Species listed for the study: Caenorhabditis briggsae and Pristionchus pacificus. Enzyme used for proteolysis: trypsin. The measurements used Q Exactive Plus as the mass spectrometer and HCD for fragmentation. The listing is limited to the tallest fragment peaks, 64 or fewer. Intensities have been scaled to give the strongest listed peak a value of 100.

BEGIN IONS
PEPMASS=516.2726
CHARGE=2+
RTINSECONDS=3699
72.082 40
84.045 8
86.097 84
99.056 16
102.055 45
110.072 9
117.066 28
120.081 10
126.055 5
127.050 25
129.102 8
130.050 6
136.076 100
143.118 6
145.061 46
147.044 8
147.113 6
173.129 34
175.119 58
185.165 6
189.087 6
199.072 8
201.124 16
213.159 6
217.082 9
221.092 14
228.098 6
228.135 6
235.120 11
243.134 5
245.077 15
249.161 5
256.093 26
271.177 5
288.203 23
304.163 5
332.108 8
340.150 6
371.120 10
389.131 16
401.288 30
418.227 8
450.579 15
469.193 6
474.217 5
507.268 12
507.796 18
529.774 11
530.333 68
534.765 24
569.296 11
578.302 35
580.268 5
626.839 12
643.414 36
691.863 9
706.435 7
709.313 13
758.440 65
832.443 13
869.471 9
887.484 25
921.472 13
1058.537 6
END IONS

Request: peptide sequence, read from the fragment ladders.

The precursor m/z of 516.2726 at charge 2+ translates to a neutral mass of 1030.531 Da.

We read the y series from the C-terminus, starting from water plus a proton (19.018):
y1 175.119: +156.101 = R
y2 288.203: +113.084 = L/I
y3 401.288: +113.085 = L/I
y4 530.333: +129.045 = E
y5 643.414: +113.081 = L/I
y6 758.440: +115.026 = D
y7 887.484: +129.044 = E
Final y -> MH+: 144.05 = maybe G + S; order not shown

Beginning at a proton (1.007), read the b ions from the N-terminus:
b2 145.061: +144.054 = maybe G + S; order not shown
b4 389.131: +244.070 = maybe D + E, or M(+15.99) + P; order not shown

Together the steps give [144.054]EDLELLR, with each open stretch written as its mass. L stands for leucine or isoleucine, which have the same mass.

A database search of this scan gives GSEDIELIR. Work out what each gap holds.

GS accounts for the 144.054 gap (calc. 144.053).
Whole peptide: calculated 1030.529 Da, measured 1030.531.

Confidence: 99%
Assigned peaks: Imm-E-H2O at 84.045 | Imm-L/I at 86.097 | Imm-E at 102.055 | a2 at 117.066 | b2-H2O at 127.050 | b2 at 145.061 | y1 at 175.119 | internal-SE-CO at 189.087 | internal-SE-H2O at 199.072 | internal-SE at 217.082 | internal-IE at 243.134 | internal-ED at 245.077 | b3-H2O at 256.093 | y2-NH3 at 271.177 | y2 at 288.203 | internal-SED at 332.108 | b4-H2O at 371.120 | b4 at 389.131 | y3 at 401.288 | p-H2O++ at 507.268 | y4 at 530.333 | y5 at 643.414 | y6 at 758.440 | y7-H2O at 869.471 | y7 at 887.484